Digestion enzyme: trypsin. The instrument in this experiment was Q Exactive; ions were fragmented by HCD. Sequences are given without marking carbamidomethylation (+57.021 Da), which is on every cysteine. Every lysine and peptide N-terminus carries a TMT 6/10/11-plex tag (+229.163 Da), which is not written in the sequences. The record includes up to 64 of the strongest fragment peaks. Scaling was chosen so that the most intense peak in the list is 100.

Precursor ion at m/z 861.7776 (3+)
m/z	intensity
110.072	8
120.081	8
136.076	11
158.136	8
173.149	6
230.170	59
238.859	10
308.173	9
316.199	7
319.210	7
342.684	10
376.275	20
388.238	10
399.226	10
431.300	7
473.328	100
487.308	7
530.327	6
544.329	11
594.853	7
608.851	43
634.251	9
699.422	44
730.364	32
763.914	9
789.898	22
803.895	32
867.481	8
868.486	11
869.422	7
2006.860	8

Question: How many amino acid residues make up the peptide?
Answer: Peptide length = 15 residues.

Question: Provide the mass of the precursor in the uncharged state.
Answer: The value is 2582.311 Da, the product of (m/z − 1.00728) and 3.

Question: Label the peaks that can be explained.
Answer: y1+ +K 376.28, y2+ +P 473.33, y4+ +PE 699.42, b2+ +SA 388.24, b3+ +V 487.31, b6++ +KNE 544.33, b7++ +E 608.85, b8++ +Y(ph) 730.36, b9++ +F 803.90, b10++ +M 869.42, immonium F 120.08, immonium Y 136.08, cleaved tag 230.17

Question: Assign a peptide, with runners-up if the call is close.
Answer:
#1 SAVKNEEY(ph)FMFPEPK [secure]

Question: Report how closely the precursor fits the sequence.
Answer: The computed m/z is 861.7773; the error is therefore +0.4 ppm.

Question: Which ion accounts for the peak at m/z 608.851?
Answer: m/z 608.851 is due to b7++, that is, the first 7 residues (SAVKNEE), charge 2+.